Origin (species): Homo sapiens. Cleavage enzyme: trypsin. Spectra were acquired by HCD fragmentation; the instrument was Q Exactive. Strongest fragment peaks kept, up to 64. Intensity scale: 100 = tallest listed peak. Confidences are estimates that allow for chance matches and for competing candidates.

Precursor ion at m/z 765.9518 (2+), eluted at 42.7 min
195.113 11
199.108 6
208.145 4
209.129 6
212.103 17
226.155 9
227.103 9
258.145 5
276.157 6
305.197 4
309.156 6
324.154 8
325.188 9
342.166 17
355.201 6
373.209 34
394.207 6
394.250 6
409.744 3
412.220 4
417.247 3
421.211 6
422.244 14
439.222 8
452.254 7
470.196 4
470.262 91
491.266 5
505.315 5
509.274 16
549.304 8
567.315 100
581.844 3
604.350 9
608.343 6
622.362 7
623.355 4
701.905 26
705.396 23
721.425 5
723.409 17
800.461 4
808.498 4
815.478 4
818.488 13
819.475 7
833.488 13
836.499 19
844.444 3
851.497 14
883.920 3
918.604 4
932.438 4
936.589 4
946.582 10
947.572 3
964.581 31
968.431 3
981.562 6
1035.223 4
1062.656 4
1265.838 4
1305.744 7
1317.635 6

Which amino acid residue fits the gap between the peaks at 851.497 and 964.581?
A difference of 113.084 is observed; it matches leucine or isoleucine (L/I), residue mass 113.084.

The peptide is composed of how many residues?
14 residues.

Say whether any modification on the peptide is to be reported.
No modifications to list.

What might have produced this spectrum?
KPPNLSITIPPPEK
Probability: 99%
Lower-ranked matches: none in contention

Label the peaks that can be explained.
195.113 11 PP internal
199.108 6 PE-28 internal
208.145 4 b2-18
209.129 6 b2-17
212.103 17 PN internal
226.155 9 b2
227.103 9 PE internal
258.145 5 y2-18
276.157 6 y2
305.197 4 b3-18
309.156 6 PPN internal
324.154 8 PPE internal
325.188 9 PNL internal
342.166 17 unknown
355.201 6 y3-18
373.209 34 y3
394.207 6 unknown
394.250 6 unknown
409.744 3 unknown
412.220 4 PNLS internal
417.247 3 b8-18^2
421.211 6 PPPE internal
422.244 14 unknown
439.222 8 unknown
452.254 7 y4-18
470.196 4 unknown
470.262 91 y4
491.266 5 unknown
505.315 5 unknown
509.274 16 PPNLS internal
549.304 8 y5-18
567.315 100 y5
581.844 3 unknown
604.350 9 unknown
608.343 6 unknown
622.362 7 PPNLSI internal
623.355 4 unknown
701.905 26 y13^2
705.396 23 unknown
721.425 5 unknown
723.409 17 unknown
800.461 4 unknown
808.498 4 unknown
815.478 4 unknown
818.488 13 unknown
819.475 7 unknown
833.488 13 b8-18
836.499 19 unknown
844.444 3 unknown
851.497 14 b8
883.920 3 unknown
918.604 4 unknown
932.438 4 unknown
936.589 4 a9
946.582 10 b9-18
947.572 3 unknown
964.581 31 b9
968.431 3 unknown
981.562 6 y9
1035.223 4 unknown
1062.656 4 unknown
1265.838 4 unknown
1305.744 7 y12
1317.635 6 unknown

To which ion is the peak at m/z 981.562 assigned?
For m/z 981.562, the assignment is y9: the last 9 residues (SITIPPPEK), charge 1+.